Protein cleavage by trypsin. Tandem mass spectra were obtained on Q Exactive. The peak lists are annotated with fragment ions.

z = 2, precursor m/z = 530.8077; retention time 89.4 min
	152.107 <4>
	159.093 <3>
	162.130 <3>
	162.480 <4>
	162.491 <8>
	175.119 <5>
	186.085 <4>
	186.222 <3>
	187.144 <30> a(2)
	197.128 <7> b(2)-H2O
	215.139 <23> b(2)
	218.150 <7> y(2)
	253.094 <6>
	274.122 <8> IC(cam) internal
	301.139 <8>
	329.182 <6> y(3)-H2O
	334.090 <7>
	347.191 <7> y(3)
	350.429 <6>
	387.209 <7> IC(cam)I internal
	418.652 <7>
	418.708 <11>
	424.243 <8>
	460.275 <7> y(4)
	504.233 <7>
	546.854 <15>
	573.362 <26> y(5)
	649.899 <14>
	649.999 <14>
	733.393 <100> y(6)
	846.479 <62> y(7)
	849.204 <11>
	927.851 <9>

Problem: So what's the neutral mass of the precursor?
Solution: It comes to 1059.601 Da, via (m/z − 1.00728) × 2.

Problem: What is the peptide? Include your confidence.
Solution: {"LTIC(cam)ILEAK": "very strong, 99%"}

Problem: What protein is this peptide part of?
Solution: Synaptotagmin-2-like isoform X1 (LOC113070269, A0A6P6MSK1, Carassius auratus), residues 295 to 303; number of other genes with the same peptide: 1.